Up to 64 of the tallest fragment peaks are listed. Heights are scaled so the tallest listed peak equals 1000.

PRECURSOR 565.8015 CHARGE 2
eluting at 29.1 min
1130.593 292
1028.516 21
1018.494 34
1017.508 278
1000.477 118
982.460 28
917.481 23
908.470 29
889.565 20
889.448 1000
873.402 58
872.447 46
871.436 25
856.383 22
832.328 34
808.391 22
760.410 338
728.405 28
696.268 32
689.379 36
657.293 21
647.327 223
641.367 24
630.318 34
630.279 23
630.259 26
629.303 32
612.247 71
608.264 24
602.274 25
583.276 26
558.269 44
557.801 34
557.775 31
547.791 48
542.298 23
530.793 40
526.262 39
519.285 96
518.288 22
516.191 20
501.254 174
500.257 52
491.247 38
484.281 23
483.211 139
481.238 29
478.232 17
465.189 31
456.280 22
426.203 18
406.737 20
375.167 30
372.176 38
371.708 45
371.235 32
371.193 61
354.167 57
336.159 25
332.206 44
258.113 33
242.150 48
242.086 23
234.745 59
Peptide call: IQELEEELK
Match confidence: weak
Alternative assignments: IQEIEEELK - weak
The sequence fits with Ile and with Leu.
Observed mass: 1129.588 Da
Interpreted peaks for the first candidate: {"242.150": "b(2)+", "354.167": "b(3)-NH3+", "371.193": "b(3)+", "371.235": "y(3)-H2O+", "371.708": "y(6)-H2O++", "372.176": "internal ELE", "456.280": "a(4)+", "484.281": "b(4)+", "500.257": "y(8)-H2O++", "501.254": "y(4)-NH3+", "518.288": "y(4)+", "647.327": "y(5)+", "760.410": "y(6)+", "871.436": "y(7)-H2O+", "889.448": "y(7)+", "1000.477": "y(8)-NH3+", "1017.508": "y(8)+", "1130.593": "prec+"}

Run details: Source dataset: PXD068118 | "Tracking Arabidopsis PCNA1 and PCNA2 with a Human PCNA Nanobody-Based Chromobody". Source species: Arabidopsis thaliana. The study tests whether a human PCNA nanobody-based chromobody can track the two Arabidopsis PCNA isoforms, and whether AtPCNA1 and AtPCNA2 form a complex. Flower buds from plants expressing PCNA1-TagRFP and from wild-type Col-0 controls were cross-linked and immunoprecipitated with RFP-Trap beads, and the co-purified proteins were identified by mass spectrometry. The sample: material: flower buds; genotype: pPCNA1-PCNA1-TagRFP expressing; treatment: pull-down with RFP-Trap; extract: formaldehyde cross-linked RFP-Trap immunoprecipitate. The digesting enzyme was trypsin. Run on timsTOF Pro 2.